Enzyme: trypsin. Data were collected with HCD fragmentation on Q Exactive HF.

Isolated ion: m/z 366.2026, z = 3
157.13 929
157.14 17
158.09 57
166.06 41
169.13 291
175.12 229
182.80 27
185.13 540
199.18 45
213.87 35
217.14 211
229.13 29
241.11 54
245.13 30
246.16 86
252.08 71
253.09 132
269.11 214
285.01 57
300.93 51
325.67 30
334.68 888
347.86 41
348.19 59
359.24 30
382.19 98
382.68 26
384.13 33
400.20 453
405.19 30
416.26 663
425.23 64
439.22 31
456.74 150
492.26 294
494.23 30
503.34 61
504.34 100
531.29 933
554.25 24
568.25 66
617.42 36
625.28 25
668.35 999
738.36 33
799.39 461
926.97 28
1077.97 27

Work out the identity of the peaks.
m/z 157.13: a2
m/z 158.09: y1-NH3
m/z 175.12: y1
m/z 185.13: b2
m/z 217.14: internal LM-CO
m/z 229.13: y2-NH3
m/z 241.11: internal MH-CO
m/z 245.13: internal LM
m/z 246.16: y2
m/z 253.09: internal HD
m/z 269.11: internal MH
m/z 325.67: y6-H2O^2
m/z 334.68: y6^2
m/z 359.24: y3
m/z 382.19: internal LMH
m/z 384.13: internal MHD
m/z 400.20: y7^2
m/z 416.26: y4
m/z 456.74: y8^2
m/z 492.26: y9^2
m/z 531.29: y5
m/z 668.35: y6
m/z 738.36: b7
m/z 799.39: y7

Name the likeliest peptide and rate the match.
LALMHDGLAR (prob. 0.99)